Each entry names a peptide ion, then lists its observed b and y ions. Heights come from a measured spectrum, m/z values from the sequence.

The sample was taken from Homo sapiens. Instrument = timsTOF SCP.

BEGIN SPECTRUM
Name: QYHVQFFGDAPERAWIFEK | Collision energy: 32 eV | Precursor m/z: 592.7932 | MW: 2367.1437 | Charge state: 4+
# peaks
276.155=67 = y2,
423.224=58 = y3,
429.188=74 = b3,
504.240=61 = b8(2+),
528.257=38 = b4,
588.314=48 = y9(2+),
656.315=25 = b5,
709.857=54 = y12(2+),
783.391=100 = y13(2+),
788.371=50 = b13(2+),
803.383=66 = b6
END SPECTRUM

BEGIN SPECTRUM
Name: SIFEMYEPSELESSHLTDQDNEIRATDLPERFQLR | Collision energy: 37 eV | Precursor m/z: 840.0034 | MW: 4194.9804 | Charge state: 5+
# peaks
288.203=36 = y2,
348.192=28 = b3,
360.219=62 = y5(2+),
477.234=71 = b4,
529.809=100 = y8(2+),
563.330=20 = y4,
587.322=30 = y9(2+),
608.275=19 = b5,
673.365=37 = y11(2+),
719.431=23 = y5,
771.338=27 = b6,
807.957=10 = y13(2+),
872.479=31 = y14(2+),
900.381=52 = b7,
929.500=31 = y15(2+),
940.425=18 = b16(2+),
945.526=24 = y7,
1051.043=35 = y17(2+),
1058.611=19 = y8,
1108.556=27 = y18(2+),
1112.491=12 = b19(2+),
1159.080=12 = y19(2+),
1215.622=55 = y20(2+)
END SPECTRUM

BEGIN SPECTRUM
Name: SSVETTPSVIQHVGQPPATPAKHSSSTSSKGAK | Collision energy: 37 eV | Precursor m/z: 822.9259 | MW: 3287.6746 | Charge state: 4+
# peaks
274.140=7 = b3,
403.182=34 = b4,
403.266=100 = y4,
504.230=37 = b5,
683.354=36 = b13(2+),
686.863=34 = y14(2+),
824.420=38 = b16(2+),
939.474=16 = y10,
1076.533=7 = y11
END SPECTRUM

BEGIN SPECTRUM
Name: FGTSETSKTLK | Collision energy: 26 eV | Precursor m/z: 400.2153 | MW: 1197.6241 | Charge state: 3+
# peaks
361.245=54 = y3,
447.251=100 = y8(2+),
489.340=51 = y4,
576.372=51 = y5,
677.419=62 = y6,
806.462=46 = y7,
893.494=66 = y8
END SPECTRUM

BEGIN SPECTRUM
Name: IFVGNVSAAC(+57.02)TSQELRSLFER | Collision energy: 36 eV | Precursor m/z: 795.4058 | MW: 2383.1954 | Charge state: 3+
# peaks
226.119=27 = y3(2+),
261.160=100 = b2,
304.162=17 = y2,
360.228=16 = b3,
417.250=20 = b4,
460.769=19 = y7(2+),
531.293=10 = b5,
564.314=15 = y4,
630.361=8 = b6,
632.836=16 = y10(2+),
651.346=15 = y5,
683.360=14 = y11(2+),
717.393=19 = b7,
763.375=9 = y12(2+),
788.430=11 = b8,
798.894=22 = y13(2+),
834.412=36 = y14(2+),
859.467=12 = b9,
877.928=28 = y15(2+),
927.462=18 = y16(2+),
984.484=24 = y17(2+),
1012.995=29 = y18(2+),
1041.028=20 = b19(2+),
1062.529=3 = y19(2+)
END SPECTRUM

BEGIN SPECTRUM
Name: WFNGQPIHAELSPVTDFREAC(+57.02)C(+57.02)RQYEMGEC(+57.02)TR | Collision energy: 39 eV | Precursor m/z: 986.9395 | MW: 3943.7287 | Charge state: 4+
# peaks
334.155=42 = b2,
436.197=74 = y3,
448.198=100 = b3,
565.240=53 = y4,
622.261=72 = y5,
633.278=56 = b5,
753.302=75 = y6,
980.474=59 = b8,
1148.561=57 = b20(2+)
END SPECTRUM

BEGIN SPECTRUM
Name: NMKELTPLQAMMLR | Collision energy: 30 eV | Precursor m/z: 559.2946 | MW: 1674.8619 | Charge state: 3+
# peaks
246.091=31 = b2,
374.186=20 = b3,
375.193=25 = y6(2+),
407.710=37 = b7(2+),
419.243=43 = y3,
480.262=25 = y8(2+),
503.228=27 = b4,
528.281=39 = b9(2+),
530.786=26 = y9(2+),
550.284=41 = y4,
587.328=30 = y10(2+),
616.312=35 = b5,
621.321=100 = y5,
717.360=82 = b6,
749.380=63 = y6,
751.382=18 = b13(2+),
814.413=20 = b7,
862.464=17 = y7,
927.497=5 = b8,
959.516=28 = y8
END SPECTRUM

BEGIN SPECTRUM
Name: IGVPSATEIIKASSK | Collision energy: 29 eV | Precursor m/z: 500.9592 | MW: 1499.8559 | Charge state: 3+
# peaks
270.181=36 = b3,
321.177=19 = y3,
392.214=48 = y4,
438.263=48 = y8(2+),
520.309=26 = y5,
524.306=41 = y10(2+),
525.303=51 = b6,
567.822=56 = y11(2+),
616.348=100 = y12(2+),
626.351=13 = b7,
633.393=12 = y6,
746.477=16 = y7,
875.520=16 = y8,
976.567=32 = y9
END SPECTRUM

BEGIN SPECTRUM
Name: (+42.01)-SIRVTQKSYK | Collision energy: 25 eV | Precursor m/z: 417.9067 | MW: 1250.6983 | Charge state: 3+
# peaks
200.121=30 = b3(2+),
263.155=40 = y4(2+),
300.179=26 = b5(2+),
310.176=47 = y2,
377.708=29 = y6(2+),
397.208=73 = y3,
399.235=100 = b3,
471.772=15 = b8(2+),
498.303=63 = b4,
505.293=33 = y8(2+),
525.303=19 = y4,
561.835=45 = y9(2+),
599.351=50 = b5,
653.362=33 = y5,
727.410=27 = b6,
754.409=14 = y6,
853.478=13 = y7,
855.505=9 = b7,
942.537=5 = b8
END SPECTRUM